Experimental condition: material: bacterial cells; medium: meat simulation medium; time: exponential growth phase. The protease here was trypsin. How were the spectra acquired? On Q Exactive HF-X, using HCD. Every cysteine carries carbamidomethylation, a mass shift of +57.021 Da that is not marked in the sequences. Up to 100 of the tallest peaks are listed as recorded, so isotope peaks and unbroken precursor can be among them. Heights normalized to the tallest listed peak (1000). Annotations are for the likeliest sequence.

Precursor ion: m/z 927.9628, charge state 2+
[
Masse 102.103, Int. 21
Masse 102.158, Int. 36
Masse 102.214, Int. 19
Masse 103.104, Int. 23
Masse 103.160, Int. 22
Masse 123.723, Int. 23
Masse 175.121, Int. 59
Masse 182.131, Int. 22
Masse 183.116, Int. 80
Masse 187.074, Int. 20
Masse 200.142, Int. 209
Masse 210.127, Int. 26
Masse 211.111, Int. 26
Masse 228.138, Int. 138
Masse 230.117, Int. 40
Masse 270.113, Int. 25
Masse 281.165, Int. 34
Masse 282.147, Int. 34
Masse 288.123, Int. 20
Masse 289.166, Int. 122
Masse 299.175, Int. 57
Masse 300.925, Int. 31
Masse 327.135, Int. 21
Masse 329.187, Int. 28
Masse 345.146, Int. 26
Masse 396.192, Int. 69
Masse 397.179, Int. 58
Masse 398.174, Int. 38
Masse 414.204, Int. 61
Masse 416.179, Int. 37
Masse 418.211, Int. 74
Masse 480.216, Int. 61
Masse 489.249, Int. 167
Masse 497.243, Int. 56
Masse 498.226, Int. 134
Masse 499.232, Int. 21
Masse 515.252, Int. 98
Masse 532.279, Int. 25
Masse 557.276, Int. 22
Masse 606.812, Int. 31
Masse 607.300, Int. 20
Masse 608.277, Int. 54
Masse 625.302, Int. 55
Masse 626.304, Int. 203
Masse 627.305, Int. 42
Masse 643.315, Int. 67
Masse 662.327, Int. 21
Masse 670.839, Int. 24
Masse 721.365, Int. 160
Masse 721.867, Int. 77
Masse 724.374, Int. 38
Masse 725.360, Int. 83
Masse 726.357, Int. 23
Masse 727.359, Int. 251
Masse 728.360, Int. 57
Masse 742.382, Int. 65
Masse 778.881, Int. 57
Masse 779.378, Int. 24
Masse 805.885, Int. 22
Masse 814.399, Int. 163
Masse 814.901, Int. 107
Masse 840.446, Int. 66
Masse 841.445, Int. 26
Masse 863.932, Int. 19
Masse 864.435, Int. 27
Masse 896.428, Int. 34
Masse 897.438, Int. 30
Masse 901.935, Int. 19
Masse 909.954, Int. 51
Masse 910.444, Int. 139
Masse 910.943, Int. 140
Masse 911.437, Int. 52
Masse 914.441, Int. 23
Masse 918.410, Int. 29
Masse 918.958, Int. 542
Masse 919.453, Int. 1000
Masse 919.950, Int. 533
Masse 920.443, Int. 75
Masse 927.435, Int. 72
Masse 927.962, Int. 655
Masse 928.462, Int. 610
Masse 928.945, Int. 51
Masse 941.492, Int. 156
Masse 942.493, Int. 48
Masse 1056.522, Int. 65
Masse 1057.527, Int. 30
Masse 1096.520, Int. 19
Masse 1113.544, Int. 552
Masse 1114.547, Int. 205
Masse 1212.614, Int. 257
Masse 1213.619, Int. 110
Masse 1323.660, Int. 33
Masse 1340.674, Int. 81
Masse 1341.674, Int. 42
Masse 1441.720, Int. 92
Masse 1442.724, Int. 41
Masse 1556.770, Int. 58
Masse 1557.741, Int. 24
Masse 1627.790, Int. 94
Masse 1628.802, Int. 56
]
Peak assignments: 175.12 y1 +R, 289.17 y2 +N, 418.21 y3 +E, 489.25 y4 +A, 626.30 y5 +H, 727.36 y6 +T, 840.45 y7 +I, 941.49 y8 +T, 1056.52 y9 +D, 1113.54 y10 +G, 557.28 y10²⁺, 1212.61 y11 +V, 606.81 y11²⁺, 1340.67 y12 +Q, 670.84 y12²⁺, 1441.72 y13 +T, 721.37 y13²⁺, 778.88 y14²⁺ +D, 1627.79 y15 +A, 814.40 y15²⁺, 863.93 y16²⁺ +V, 228.14 b2 +QV, 299.18 b3 +A, 414.20 b4 +D, 515.25 b5 +T, 643.32 b6 +Q, 742.38 b7 +V, 914.44 b9 +GD, 1096.52 y10-NH3, 662.33 y12-NH3²⁺, 805.89 y15-NH3²⁺, 210.13 b2-H2O, 211.11 b2-NH3, 281.17 b3-H2O, 282.15 b3-NH3, 396.19 b4-H2O, 397.18 b4-NH3, 497.24 b5-H2O, 498.23 b5-NH3, 625.30 b6-H2O, 724.37 b7-H2O, 725.36 b7-NH3, 896.43 b9-H2O, 200.14 a2, 918.96 precursor-H2O²⁺, 919.45 precursor-NH3²⁺, 927.96 precursor²⁺, 187.07 internal AD, 230.12 internal TQ, 270.11 internal ADT-H2O, 288.12 internal ADT, 327.14 internal DTQ-H2O, 329.19 internal TQV, 345.15 internal DTQ, 499.23 b5-NH3 M+1, 627.31 y5 M+1, 721.87 y13²⁺ M+1, 726.36 b7-NH3 M+1, 728.36 y6 M+1, 779.38 y14²⁺ M+1, 814.90 y15²⁺ M+1, 841.45 y7 M+1, 864.44 y16²⁺ M+1, 897.44 b9-H2O M+1, 919.95 precursor-NH3²⁺ M+1, 928.46 precursor²⁺ M+1, 942.49 y8 M+1, 1057.53 y9 M+1, 1114.55 y10 M+1, 1213.62 y11 M+1, 1341.67 y12 M+1, 1442.72 y13 M+1, 1628.80 y15 M+1
Candidate: QVADTQVGDTITHAENR, probability 99%
Modifications: none | Elemental formula: C75H123N25O30 | Monoisotopic mass: 1853.8868 Da | Mass error: +13.1 ppm | Share of listed intensity explained: 87% | Source protein: Elongation factor 4 (lepA, A0A1D2JX39) | Residues: 273-289 | Species: Brochothrix thermosphacta | Residues whose order the peaks leave open: none